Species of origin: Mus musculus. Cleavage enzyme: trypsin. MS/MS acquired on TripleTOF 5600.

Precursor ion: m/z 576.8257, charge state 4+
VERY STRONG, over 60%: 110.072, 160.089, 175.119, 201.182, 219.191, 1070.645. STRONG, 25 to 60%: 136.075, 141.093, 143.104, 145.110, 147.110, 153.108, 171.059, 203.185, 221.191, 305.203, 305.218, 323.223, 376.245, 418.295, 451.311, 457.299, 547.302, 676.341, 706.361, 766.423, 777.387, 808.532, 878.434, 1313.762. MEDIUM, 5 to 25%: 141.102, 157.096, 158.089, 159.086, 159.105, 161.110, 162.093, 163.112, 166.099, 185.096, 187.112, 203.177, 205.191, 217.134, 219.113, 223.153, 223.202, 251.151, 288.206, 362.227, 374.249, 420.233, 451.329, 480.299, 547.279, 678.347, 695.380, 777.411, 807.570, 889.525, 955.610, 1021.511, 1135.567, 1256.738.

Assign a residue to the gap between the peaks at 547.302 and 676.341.
Gap 129.039: glutamate (E), residue mass 129.043.

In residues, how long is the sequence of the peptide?
15 amino acid residues.

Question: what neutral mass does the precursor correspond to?
The calculation (m/z − 1.00728) × 4 returns 2303.274 Da.

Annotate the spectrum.
y1 = 175.119, y2 = 288.206, y4 = 547.302, y5 = 676.341, y6 = 777.387, y7 = 878.434, y10 = 1135.567, b1 = 376.245, b2 = 808.532, b3 = 955.610, b4 = 1070.645, b6 = 1256.738, b7 = 1313.762, y1-NH3 = 158.089

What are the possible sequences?
[iTRAQ8plex]-AK[iTRAQ8plex]FDVSGLTTEQMLR, probability 99%

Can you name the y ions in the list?
y1, y2, y4, y5, y6, y7 and y10.

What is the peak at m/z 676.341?
m/z 676.341 is assigned as y5, that is, the last 5 residues (EQMLR), charge 1+.